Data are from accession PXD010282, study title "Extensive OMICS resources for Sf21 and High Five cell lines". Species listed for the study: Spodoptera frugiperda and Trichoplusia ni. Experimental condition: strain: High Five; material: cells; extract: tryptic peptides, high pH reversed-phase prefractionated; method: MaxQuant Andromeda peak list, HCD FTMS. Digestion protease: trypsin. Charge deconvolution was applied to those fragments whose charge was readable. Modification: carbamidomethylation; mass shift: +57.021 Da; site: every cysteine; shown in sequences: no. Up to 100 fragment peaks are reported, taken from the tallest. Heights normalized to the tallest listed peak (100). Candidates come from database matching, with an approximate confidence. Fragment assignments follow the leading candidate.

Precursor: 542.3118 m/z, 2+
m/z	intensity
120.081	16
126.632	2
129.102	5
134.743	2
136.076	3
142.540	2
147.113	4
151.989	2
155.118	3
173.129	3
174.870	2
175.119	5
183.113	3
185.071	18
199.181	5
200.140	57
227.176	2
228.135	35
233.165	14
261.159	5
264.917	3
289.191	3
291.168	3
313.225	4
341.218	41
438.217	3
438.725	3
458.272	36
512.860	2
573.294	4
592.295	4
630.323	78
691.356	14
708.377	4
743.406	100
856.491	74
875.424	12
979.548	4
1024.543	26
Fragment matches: 175.119: y1 +R, 458.272: y4 +SPV, 573.294: y5 +D, 630.323: y6 +G, 743.406: y7 +I, 856.491: y8 +L, 228.135: b2 +NL, 341.218: b3 +L, 200.140: a2, 313.225: a3, 199.181: int. LL-CO, 227.176: int. LL
Peptide call: NLLIGDSPVR
Confidence: very high
Other contenders: none close
Modifications: none; Mass error: +0.6 ppm; Intensity explained: 73%; Backbone bonds with an ion: 6 of 9; Protein: LOW QUALITY PROTEIN: laminin subunit alpha (LOC113499980, A0A7E5W722); Taxon: Trichoplusia ni; Precursor neutral mass: 1082.609 Da; Stretches of unproven order: N1-L2, S7-V9